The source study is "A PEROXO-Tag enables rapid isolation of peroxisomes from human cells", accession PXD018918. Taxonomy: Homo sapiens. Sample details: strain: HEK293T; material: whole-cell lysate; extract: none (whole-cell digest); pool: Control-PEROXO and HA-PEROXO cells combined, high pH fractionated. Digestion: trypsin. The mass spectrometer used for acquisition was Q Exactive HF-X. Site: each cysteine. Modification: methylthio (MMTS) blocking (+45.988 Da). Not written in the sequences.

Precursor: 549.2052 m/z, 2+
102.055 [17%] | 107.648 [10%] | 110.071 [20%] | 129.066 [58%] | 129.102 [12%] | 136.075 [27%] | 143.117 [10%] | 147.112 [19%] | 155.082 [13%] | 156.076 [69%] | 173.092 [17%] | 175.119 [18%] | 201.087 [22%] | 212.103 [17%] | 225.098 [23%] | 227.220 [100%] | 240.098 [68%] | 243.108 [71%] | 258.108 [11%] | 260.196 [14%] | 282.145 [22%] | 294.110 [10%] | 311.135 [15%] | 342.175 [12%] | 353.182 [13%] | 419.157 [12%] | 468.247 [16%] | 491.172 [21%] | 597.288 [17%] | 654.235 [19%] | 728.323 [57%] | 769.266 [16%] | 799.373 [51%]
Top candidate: EQADYCVSH
Confidence: near certain, 99%
Chemical formula: C44H64N12O17S2
Theoretical neutral mass: 1096.3954 Da
Backbone bonds with an ion: 7 of 8
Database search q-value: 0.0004
Protein match: Spectrin alpha chain, non-erythrocytic 1 (SPTAN1, Q13813)
Observed mass: 1096.396 Da
Residues whose order the peaks leave open: E1-Q2
Interpreted peaks: 156.08 [y1], 243.11 [y2], 342.18 [y3], 491.17 [y4], 654.24 [y5], 769.27 [y6], 258.11 [b2], 225.10 [y2-H2O], 240.10 [b2-H2O], 311.14 [b3-H2O], 102.06 [a1], 110.07 [Imm-H], 136.08 [Imm-Y]